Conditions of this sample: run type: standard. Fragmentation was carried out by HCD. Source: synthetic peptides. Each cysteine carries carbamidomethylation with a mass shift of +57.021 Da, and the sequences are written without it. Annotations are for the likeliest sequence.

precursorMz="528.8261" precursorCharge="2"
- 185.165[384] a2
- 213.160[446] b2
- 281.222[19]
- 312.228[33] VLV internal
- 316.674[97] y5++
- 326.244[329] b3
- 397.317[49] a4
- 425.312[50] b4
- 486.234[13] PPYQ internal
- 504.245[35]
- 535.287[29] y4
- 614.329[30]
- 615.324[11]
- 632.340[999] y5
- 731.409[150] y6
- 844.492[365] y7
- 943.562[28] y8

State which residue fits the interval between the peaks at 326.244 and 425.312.
The gap amounts to 99.068; the matching residue is valine (V) at residue mass 99.068.

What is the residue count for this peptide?
It contains 9 residues.

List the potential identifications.
IVLVPPYQK, probability 99%

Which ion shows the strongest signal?
m/z 632.340, ion y5, the last 5 residues (PPYQK), charge 1+.

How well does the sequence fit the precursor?
The theoretical m/z is 528.8262, which gives an error of -0.3 ppm.

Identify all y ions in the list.
y4, y5, y6, y7 and y8.

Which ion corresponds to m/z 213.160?
mz=213.160; ion=b2; description=the first 2 residues (IV), charge 1+